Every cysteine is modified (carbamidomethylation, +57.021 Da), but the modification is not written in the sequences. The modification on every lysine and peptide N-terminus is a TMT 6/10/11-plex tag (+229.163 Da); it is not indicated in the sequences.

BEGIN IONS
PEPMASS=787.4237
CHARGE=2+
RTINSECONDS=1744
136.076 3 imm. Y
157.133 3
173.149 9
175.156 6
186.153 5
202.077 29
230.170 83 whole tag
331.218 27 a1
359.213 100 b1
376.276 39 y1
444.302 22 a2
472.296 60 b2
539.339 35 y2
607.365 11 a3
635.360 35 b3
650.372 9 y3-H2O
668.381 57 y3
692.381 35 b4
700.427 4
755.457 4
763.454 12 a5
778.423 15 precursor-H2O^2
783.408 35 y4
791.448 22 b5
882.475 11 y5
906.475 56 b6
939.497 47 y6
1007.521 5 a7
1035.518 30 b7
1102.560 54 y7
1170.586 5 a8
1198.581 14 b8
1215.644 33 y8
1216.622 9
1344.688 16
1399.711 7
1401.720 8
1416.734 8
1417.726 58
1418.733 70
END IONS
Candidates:
1) EIYGVDEYK [90%]
Mass error: -7.2 ppm
Share of listed intensity explained: 78%
Backbone bonds with an ion: 8 of 8
Measured neutral mass: 1572.833 Da

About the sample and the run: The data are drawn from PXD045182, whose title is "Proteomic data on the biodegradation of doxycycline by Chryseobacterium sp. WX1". Material from Chryseobacterium sp. P567 was analysed. Cells lysed in 8 M urea/1% SDS with sonication, BCA quantified, reduced, alkylated, digested; peptides TMT-labelled, pooled, fractionated by high-pH C18 UPLC; fractions analysed on Orbitrap Exploris 480. Conditions of this sample: strain: WX1; material: cells; time: 24 h; medium: doxycycline degradation medium. Digestion: trypsin. For these measurements the instrument was Orbitrap Exploris 480 and fragmentation was done by HCD.